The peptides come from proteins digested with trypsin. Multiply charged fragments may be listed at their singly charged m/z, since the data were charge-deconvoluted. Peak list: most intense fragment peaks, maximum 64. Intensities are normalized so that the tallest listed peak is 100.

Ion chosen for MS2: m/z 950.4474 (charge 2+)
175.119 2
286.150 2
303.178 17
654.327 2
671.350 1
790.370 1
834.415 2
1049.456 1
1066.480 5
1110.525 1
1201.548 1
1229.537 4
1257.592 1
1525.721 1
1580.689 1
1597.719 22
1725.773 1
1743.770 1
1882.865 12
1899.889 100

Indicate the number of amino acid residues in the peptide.
Peptide length = 15 residues.

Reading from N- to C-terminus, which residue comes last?
Arginine (R).

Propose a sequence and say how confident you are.
REEEVFFEYPVGDQR
Conf.: very strong

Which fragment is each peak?
1899.889 = parent, 1597.719 = b13, 303.178 = y2, 1066.480 = b8, 1229.537 = b9, 834.415 = y7, 175.119 = y1, 286.150 = b2, 654.327 = y6-17, 671.350 = y6, 1257.592 = y10, 1049.456 = b8-17, 1743.770 = y14, 1725.773 = b14, 1201.548 = a9, 790.370 = b6, 1580.689 = b13-17, 1110.525 = y9

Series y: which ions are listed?
y1, y2, y6, y7, y9, y10 and y14.

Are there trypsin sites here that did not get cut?
1 missed, following R1.

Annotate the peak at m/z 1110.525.
m/z 1110.525 is identified as y9, representing the last 9 residues (FEYPVGDQR), charge 1+.